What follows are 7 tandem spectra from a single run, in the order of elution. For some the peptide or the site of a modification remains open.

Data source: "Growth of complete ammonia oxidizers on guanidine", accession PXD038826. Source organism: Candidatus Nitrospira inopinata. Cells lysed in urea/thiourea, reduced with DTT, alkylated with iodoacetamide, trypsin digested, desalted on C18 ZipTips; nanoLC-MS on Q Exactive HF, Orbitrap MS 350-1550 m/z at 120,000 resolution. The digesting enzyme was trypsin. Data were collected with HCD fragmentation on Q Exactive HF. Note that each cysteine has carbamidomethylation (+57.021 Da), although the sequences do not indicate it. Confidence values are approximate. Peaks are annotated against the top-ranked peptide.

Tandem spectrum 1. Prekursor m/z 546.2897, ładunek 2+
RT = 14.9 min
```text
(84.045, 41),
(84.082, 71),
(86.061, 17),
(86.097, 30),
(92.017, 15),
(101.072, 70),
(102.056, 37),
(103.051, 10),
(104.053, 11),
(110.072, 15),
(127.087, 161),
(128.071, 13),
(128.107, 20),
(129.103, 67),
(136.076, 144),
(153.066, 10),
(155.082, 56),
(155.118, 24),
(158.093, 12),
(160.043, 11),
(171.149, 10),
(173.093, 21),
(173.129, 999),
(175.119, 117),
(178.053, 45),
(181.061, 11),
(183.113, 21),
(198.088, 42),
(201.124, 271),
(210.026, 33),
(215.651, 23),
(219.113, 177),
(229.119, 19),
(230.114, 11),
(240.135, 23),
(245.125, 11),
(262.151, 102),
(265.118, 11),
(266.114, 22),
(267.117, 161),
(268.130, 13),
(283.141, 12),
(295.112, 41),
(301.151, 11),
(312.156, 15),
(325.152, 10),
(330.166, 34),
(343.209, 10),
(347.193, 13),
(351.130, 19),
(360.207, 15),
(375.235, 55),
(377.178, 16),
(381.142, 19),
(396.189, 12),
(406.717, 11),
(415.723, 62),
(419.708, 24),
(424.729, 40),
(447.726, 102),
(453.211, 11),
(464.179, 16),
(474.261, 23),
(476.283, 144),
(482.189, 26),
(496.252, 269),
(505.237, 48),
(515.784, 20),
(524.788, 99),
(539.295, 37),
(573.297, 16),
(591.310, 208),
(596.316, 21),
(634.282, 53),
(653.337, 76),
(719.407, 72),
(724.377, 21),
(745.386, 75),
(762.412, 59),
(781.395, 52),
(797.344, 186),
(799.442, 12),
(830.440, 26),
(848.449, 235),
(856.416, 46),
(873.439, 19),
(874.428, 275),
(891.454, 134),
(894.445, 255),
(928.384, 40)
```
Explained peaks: 173.129: a2; 874.428: y7-NH3; 201.124: b2; 591.310: y5; 476.283: y4; 891.454: y7; 175.119: y1; 262.151: y2; 745.386: y6-NH3; 762.412: y6; 375.235: y3; 84.045: imm E-H2O; 102.056: imm E; 330.166: b3; 86.097: imm L/I; 183.113: b2-H2O; 229.119: int VE; 873.439: y7-H2O; 573.297: y5-H2O; 312.156: b3-H2O; 158.093: y1-NH3; 283.141: int EK[Carbamyl]-H2O; 301.151: int EK[Carbamyl]; 245.125: y2-NH3
Proposed sequence: TVEK[Carbamyl]DTLSR
Posterior probability: 90%
Explained intensity: 45%

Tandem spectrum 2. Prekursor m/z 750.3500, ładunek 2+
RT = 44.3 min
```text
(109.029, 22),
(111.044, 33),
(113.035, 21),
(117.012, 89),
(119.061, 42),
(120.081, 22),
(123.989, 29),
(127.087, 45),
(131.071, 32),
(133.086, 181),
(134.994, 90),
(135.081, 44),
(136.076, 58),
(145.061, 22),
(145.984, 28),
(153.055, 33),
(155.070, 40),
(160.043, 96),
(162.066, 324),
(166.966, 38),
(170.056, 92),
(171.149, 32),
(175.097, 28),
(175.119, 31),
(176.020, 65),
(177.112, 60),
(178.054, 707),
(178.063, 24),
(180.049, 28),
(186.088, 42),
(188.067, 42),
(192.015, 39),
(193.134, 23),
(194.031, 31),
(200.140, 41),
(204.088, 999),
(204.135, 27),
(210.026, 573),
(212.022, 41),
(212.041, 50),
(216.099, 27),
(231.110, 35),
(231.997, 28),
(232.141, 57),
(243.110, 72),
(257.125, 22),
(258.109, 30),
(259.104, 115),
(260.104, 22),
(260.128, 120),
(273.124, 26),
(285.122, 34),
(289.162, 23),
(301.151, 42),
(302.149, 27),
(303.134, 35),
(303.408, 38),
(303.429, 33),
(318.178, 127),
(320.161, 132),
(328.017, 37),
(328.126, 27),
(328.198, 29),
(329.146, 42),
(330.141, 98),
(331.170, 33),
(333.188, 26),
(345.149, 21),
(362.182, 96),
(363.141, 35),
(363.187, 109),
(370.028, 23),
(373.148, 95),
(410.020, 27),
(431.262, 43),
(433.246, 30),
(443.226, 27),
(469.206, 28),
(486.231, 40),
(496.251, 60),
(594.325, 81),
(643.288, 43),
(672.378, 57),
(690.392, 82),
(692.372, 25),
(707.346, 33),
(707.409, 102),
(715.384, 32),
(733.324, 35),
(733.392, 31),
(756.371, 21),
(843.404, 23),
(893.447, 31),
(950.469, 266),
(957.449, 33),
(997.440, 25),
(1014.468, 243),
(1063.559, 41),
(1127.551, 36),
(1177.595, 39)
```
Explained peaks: 950.469: y9-CH4SO; 1014.468: y9; 259.104: b3; 373.148: b4; 170.056: b2-H2O; 496.251: y4; 136.076: imm Y; 232.141: y2; 643.288: y5; 188.067: b2; 1063.559: y10-CH4SO; 486.231: b5; 1177.595: y11-CH4SO; 1127.551: y10; 231.110: a3; 957.449: y8; 175.119: y1; 893.447: y8-CH4SO; 469.206: b5-NH3; 333.188: y3; 692.372: y6-CH4SO; 997.440: y9-NH3; 843.404: y7; 345.149: a4; 756.371: y6
Proposed sequence: [Carbamyl]-SGANIGNSLM[Oxidation]YTGR
Posterior probability: 40%

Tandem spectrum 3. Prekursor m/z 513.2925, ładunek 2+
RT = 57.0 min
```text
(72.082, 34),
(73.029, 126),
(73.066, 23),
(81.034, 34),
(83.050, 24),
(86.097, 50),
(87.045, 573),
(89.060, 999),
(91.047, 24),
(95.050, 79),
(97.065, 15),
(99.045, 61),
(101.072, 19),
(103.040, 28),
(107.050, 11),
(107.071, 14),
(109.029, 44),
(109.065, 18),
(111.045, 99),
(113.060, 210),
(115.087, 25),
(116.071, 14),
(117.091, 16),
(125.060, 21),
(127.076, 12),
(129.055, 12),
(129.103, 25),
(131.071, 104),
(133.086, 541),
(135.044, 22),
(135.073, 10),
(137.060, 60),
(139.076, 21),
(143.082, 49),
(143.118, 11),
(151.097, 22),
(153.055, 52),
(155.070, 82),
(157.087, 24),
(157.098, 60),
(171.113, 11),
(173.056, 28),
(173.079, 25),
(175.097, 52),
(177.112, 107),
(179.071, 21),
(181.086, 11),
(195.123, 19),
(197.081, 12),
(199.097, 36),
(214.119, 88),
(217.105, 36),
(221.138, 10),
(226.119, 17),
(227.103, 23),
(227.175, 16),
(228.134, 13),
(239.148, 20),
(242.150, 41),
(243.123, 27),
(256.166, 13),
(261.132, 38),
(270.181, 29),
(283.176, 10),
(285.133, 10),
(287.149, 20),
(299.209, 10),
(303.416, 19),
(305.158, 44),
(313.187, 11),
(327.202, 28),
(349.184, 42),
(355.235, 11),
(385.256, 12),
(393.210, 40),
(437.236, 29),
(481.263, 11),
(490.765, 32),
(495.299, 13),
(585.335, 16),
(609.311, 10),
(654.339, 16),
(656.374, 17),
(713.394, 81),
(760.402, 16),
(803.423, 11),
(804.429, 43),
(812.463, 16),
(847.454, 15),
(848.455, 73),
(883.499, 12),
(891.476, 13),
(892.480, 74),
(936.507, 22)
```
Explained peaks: 214.119: b2; 713.394: y7; 86.097: imm L/I; 143.082: b1; 72.082: imm V; 115.087: a1; 656.374: y6; 812.463: y8; 585.335: y5; 385.256: y3; 883.499: y9; 313.187: b3
Proposed sequence: [Carbamyl]-VAVGAAELPR
Posterior probability: 40%

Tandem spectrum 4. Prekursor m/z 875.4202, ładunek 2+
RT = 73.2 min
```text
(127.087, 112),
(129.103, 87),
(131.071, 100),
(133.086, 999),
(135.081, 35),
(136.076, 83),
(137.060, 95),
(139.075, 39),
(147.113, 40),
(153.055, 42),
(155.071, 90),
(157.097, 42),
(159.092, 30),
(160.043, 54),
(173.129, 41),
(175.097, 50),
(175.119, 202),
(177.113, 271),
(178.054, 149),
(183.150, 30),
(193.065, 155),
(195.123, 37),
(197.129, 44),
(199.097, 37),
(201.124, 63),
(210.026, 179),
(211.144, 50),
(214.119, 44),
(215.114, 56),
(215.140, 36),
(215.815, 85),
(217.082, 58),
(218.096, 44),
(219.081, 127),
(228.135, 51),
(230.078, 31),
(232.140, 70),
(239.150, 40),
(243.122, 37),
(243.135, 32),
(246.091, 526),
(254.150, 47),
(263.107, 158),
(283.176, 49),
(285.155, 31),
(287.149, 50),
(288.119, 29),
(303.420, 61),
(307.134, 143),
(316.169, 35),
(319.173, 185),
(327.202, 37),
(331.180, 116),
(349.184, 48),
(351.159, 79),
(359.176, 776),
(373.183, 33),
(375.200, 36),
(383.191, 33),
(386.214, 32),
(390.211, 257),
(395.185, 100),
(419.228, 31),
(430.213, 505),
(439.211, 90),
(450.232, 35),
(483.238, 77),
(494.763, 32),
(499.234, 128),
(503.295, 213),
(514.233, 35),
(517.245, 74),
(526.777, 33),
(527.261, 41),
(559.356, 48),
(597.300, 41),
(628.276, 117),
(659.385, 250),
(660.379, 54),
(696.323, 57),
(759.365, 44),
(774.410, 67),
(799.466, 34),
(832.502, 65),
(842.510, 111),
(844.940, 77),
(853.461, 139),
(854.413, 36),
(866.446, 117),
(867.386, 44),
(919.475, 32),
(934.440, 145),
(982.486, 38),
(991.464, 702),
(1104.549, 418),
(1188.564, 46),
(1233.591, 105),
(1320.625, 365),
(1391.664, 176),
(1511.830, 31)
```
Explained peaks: 359.176: b3; 991.464: y10; 246.091: b2; 430.213: b4; 1104.549: y11; 1320.625: y13; 390.211: y4; 659.385: y7; 503.295: y5; 175.119: y1; 319.173: y3; 1391.664: y14; 934.440: y9; 499.234: b5-H2O; 628.276: b6-H2O; 331.180: a3; 1233.591: y12; 129.103: int GV-CO; 517.245: b5; 232.140: y2; 774.410: y8; 217.082: int SE; 215.114: y2-NH3; 218.096: a2; 759.365: b7; 157.097: int GV; 215.140: int EI-CO; 316.169: int MLA; 373.183: y4-NH3; 243.135: int EI; 288.119: int ASE
Proposed sequence: [Carbamyl]-AMLASEIGCDGVIASGR
Posterior probability: 90%
Explained intensity: 52%

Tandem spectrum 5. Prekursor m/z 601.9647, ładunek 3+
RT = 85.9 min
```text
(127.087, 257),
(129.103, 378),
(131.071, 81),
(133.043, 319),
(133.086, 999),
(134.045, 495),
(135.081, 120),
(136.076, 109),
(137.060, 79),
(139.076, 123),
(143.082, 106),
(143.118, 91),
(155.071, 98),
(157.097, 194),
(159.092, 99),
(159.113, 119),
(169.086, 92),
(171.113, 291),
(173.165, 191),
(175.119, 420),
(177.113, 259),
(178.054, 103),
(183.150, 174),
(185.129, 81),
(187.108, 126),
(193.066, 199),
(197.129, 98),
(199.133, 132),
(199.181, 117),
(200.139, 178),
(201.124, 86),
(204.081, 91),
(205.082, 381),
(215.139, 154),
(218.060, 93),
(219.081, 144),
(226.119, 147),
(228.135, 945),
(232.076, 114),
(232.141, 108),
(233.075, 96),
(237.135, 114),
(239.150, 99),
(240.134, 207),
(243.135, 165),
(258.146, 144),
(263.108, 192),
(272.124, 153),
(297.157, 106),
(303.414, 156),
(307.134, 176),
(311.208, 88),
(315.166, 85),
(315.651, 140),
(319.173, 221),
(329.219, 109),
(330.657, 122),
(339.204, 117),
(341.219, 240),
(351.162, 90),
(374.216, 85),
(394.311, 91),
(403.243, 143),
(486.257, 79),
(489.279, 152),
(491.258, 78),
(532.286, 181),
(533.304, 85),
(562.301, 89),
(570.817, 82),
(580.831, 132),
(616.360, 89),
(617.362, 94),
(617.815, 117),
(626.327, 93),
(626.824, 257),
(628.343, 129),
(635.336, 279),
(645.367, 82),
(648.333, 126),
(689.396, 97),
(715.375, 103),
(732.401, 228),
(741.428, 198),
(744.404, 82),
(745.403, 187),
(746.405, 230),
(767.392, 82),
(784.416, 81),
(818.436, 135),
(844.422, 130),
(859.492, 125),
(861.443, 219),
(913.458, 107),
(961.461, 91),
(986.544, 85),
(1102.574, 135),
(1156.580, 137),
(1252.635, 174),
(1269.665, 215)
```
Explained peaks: 134.045: y1; 205.082: y2; 133.043: imm C(cam); 171.113: b2; 635.336: b11++; 626.824: b11-NH3++; 1269.665: b11; 240.134: b3-H2O; 741.428: b7; 1252.635: b11-NH3; 258.146: b3; 339.204: b4-H2O; 626.327: b11-H2O++; 143.118: a2; 562.301: b10-NH3++; 570.817: b10++; 486.257: b5
Proposed sequence: IGSVEVRPMK[Carbamyl]ELGCAD
Posterior probability: 90%
Explained intensity: 21%

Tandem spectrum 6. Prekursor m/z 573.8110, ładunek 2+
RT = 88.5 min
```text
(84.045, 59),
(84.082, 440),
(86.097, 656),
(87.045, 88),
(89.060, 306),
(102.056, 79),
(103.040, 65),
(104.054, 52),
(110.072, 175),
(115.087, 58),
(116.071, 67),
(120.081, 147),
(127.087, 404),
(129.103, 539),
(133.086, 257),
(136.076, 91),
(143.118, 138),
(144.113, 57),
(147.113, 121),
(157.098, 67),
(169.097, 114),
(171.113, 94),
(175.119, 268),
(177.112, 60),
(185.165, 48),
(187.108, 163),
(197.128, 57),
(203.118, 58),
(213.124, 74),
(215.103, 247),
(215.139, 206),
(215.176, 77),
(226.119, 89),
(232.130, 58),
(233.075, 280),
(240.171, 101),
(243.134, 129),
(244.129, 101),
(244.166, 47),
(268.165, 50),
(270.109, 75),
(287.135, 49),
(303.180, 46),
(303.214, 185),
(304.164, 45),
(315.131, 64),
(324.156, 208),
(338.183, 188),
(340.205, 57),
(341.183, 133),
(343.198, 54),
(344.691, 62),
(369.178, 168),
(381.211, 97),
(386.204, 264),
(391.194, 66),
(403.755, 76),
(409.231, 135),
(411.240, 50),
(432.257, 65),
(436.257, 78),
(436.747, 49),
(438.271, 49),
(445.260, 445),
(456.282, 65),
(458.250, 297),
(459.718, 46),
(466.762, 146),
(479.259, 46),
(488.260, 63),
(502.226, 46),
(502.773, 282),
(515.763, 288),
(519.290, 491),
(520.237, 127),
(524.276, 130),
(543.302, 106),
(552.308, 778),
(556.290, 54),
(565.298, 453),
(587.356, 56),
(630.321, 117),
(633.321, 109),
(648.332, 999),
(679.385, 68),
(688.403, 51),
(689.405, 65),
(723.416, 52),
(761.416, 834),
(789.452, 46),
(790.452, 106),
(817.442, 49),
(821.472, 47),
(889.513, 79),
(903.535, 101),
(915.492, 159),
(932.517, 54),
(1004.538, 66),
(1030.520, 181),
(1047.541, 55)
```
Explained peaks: 648.332: y5; 761.416: y6; 86.097: imm L/I; 129.103: y1-H2O; 519.290: y4; 565.298: prec-NH3++; 84.082: imm K-NH3; 458.250: y7-NH3++; 515.763: y8-NH3++; 386.204: b3; 215.103: b2; 303.214: y2; 1030.520: y8-NH3; 369.178: b3-NH3; 187.108: a2; 915.492: y7-NH3; 466.762: y7++; 524.276: y8++; 147.113: y1; 630.321: y5-H2O; 381.211: y6++; 102.056: imm E; 432.257: y3; 84.045: imm E-H2O; 1047.541: y8; 932.517: y7; 502.226: int ESER
Proposed sequence: VDK[Carbamyl]LESERK
Posterior probability: 90%
Explained intensity: 47%

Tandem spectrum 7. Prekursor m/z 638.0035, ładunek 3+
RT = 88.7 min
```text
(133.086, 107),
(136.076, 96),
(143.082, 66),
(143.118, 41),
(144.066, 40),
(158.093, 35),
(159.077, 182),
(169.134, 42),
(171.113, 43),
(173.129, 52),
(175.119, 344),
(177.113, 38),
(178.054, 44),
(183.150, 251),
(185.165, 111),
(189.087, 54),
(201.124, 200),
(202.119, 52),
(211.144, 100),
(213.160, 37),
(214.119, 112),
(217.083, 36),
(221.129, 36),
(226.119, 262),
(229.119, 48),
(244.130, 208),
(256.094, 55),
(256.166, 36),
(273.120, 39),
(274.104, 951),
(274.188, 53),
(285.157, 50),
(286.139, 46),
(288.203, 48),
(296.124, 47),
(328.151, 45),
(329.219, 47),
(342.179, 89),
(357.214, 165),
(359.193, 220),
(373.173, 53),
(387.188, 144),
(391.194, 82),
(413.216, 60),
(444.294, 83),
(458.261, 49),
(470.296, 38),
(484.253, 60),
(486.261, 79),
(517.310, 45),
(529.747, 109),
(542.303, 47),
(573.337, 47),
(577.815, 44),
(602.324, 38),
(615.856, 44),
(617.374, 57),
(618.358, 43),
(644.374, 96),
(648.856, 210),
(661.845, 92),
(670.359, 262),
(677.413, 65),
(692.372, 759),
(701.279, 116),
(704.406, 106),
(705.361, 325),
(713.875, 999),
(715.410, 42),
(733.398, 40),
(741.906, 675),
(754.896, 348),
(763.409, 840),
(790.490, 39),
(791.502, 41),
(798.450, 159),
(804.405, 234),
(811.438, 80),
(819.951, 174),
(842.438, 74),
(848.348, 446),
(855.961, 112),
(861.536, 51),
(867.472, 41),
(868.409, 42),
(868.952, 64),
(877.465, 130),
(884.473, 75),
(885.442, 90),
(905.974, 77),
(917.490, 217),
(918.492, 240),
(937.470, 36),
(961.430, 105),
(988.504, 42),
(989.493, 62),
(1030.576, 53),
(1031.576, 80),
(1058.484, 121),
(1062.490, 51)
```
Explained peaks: 713.875: y12++; 274.104: b3; 763.409: y13++; 754.896: y13-NH3++; 175.119: y1; 705.361: y12-NH3++; 670.359: y11++; 226.119: int VSG-H2O; 359.193: a4; 244.130: int VSG; 201.124: int DI-CO; 159.077: b2; 819.951: y14++; 357.214: int IVSG; 387.188: b4; 877.465: y15++; 185.165: int IV-CO; 661.845: y11-NH3++; 885.442: y7; 391.194: y3; 811.438: y14-NH3++; 486.261: b5; 905.974: y16++; 868.952: y15-NH3++; 256.094: b3-H2O; 189.087: int ES-CO; 458.261: a5; 229.119: int DI; 286.139: int GDI; 577.815: y9++; 868.409: y7-NH3; 273.120: int SGQ; 602.324: b12-H2O++; 213.160: int IV; 217.083: int ES; 158.093: y1-NH3
Proposed sequence: TGDIVSGQIRPPK[Carbamyl]ESER
Posterior probability: 85%
Explained intensity: 51%